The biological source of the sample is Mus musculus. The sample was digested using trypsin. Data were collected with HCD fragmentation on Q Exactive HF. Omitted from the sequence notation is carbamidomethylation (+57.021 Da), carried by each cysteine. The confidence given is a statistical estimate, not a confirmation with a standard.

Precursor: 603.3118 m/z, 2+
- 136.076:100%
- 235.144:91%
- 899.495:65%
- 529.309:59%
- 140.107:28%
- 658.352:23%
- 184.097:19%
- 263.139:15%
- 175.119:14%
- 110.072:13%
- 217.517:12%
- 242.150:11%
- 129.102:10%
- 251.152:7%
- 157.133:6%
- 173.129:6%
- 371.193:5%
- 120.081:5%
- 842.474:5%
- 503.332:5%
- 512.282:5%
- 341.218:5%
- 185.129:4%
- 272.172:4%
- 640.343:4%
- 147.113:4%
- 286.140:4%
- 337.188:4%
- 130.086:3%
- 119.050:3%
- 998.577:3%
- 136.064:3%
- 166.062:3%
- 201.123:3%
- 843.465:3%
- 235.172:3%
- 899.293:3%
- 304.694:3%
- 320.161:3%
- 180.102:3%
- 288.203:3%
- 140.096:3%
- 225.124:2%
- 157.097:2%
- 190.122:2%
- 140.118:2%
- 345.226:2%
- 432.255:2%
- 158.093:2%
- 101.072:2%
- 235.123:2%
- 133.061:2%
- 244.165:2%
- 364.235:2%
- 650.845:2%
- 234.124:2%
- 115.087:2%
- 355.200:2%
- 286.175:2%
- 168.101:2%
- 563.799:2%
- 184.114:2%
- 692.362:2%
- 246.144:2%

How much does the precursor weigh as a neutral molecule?
M = (m/z − 1.00728) × 2 = 1204.609 Da.

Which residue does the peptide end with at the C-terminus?
The residue is arginine (R).

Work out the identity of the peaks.
y1 +R = 175.119, y2 +L = 288.203, y3 +G = 345.226, y4 +S = 432.255, y5 +P = 529.309, y6 +E = 658.352, b2 +YV = 263.139, b3 +G = 320.161, y1-NH3 = 158.093, y5-NH3 = 512.282, y6-H2O = 640.343, a2 = 235.144, internal VG-CO = 129.102, internal VG = 157.097, internal GK[Succinyl] = 286.140, internal PSGL = 355.200, imm Y = 136.076

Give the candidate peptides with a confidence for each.
1) YVGK[Succinyl]EPSGLR (prob. 99%)